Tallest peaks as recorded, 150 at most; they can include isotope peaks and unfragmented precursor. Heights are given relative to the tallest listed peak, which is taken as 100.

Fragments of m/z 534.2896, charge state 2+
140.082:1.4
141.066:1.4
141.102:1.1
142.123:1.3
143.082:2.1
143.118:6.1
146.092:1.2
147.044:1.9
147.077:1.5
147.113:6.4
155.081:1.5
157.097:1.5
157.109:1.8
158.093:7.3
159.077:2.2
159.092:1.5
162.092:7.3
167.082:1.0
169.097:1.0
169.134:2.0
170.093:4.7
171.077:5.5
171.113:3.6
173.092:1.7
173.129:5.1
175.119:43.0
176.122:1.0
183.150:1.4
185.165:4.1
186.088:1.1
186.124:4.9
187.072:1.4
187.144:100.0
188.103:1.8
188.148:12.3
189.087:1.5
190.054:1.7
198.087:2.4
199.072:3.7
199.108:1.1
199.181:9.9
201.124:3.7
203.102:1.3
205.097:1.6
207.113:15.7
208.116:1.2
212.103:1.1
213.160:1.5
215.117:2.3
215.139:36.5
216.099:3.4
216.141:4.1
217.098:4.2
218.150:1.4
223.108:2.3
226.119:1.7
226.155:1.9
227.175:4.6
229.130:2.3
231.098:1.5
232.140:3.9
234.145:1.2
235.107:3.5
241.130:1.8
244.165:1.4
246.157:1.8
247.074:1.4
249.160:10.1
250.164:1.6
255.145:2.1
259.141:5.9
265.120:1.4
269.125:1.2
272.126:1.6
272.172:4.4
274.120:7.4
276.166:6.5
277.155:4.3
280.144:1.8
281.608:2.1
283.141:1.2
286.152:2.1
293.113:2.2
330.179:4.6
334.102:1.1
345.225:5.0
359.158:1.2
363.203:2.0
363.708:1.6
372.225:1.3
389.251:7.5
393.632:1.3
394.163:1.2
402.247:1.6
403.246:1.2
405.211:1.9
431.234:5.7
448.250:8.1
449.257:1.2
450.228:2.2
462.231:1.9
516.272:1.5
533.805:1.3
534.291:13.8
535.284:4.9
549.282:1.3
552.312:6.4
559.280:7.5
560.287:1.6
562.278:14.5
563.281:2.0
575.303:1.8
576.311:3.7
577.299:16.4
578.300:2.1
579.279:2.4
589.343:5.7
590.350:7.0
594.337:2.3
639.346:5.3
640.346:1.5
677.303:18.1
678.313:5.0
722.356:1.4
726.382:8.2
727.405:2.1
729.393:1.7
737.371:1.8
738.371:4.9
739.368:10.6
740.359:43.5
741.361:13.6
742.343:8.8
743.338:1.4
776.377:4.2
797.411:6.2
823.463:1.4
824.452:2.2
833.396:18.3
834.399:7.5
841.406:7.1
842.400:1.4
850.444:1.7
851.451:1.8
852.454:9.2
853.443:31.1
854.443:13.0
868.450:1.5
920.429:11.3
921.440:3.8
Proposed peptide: LIDSSYLTR
Confidence in the match: 99%
Molecular formula: C47H78N12O16
Precursor error: -1.1 ppm
Explained intensity: 16%
Species: Equus caballus
Measured neutral mass: 1066.565 Da
Residues the ladder does not order: none
Interpreted peaks: y1 175.12, precursor^2 534.29, a2 199.18, y6 726.38, y3 389.25, y1-NH3 158.09, y7 841.41, y2 276.17, y4 552.31, y2-NH3 259.14, y5 639.35, b2 227.18, y1-H2O 157.11, y5 isotope 640.35, b5 516.27, y3-NH3 372.23, y1 isotope 176.12
Likely co-fragmented peptide: FSGVDMNAAR (2+), giving b2 235.11, y2 246.16, y4 431.23, y5 562.28, y6 677.30, y7 776.38, y8 833.40, y9 920.43

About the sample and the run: In terms of species, the sample is from Equus caballus. Protease used: trypsin. For these spectra the fragmentation method was HCD.